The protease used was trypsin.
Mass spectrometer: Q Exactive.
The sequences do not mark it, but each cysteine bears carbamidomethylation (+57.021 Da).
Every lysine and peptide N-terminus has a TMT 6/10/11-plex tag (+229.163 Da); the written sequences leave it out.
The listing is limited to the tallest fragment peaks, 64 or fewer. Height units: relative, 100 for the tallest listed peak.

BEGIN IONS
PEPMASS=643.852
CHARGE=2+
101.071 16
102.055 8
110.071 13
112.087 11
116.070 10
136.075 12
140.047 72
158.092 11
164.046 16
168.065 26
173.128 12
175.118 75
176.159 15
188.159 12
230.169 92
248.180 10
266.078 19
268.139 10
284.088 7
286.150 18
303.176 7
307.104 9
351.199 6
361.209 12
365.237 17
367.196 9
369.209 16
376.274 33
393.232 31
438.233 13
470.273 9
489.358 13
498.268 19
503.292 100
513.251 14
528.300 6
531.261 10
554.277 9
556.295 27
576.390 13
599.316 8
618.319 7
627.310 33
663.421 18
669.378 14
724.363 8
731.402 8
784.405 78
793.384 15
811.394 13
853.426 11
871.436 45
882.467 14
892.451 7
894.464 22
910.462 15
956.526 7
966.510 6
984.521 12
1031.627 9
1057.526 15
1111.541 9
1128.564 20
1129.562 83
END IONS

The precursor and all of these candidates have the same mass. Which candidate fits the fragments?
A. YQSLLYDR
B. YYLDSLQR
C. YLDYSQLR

Answer: B

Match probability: 0.99
Ions assigned:
mz,ion
101.071,imm Q
112.087,imm R-NH3
136.075,imm Y
158.092,y1-NH3
175.118,y1
230.169,tag ion
286.150,y2-NH3
303.176,y2
365.237,a1
393.232,b1
503.292,y4
528.300,a2
556.295,b2
618.319,y5
669.378,b3
731.402,y6
784.405,b4
853.426,b5-H2O
871.436,b5
894.464,y7
956.526,a6
966.510,b6-H2O
984.521,b6